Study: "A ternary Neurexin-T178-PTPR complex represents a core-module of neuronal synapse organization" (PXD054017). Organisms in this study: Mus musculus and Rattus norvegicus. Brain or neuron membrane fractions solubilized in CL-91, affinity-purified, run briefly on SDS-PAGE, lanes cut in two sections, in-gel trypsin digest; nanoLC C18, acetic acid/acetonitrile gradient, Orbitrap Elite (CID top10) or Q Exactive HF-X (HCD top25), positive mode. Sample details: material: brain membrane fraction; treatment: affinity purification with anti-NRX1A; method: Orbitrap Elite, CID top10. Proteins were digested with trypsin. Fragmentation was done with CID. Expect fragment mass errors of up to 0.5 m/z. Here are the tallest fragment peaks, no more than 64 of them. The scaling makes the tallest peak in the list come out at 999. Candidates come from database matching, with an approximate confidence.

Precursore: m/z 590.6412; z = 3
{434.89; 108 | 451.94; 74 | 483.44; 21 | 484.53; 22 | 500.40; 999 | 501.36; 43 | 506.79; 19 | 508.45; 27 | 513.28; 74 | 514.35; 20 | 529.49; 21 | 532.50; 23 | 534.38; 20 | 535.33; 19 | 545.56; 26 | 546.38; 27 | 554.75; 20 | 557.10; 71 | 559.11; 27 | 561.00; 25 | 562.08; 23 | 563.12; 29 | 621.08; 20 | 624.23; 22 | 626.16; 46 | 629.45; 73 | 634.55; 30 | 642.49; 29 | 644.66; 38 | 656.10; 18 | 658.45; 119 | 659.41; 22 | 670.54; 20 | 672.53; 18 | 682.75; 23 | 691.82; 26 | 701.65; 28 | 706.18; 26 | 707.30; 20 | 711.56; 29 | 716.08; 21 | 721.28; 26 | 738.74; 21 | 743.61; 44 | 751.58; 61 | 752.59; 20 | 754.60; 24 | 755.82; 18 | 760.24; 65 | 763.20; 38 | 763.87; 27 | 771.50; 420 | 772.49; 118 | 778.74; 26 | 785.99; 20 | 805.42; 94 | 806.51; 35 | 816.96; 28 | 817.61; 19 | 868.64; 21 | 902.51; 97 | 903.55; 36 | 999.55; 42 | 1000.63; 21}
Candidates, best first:
- APQVYVLPPPAEEMTK: fair, 80%
- [Acetyl]-LHLLDHMPEDRPVR: speculative, 15%
Precursor neutral mass: 1768.902 Da
Peak annotations (top candidate): 434.89 is b8++ | 500.40 is y9++ | 658.45 is b6 | 659.41 is b6 13C | 771.50 is b7 | 772.49 is b7 13C | 805.42 is y7 | 806.51 is y7 13C | 868.64 is b8 | 902.51 is y8 | 903.55 is y8 13C | 999.55 is y9 | 1000.63 is y9 13C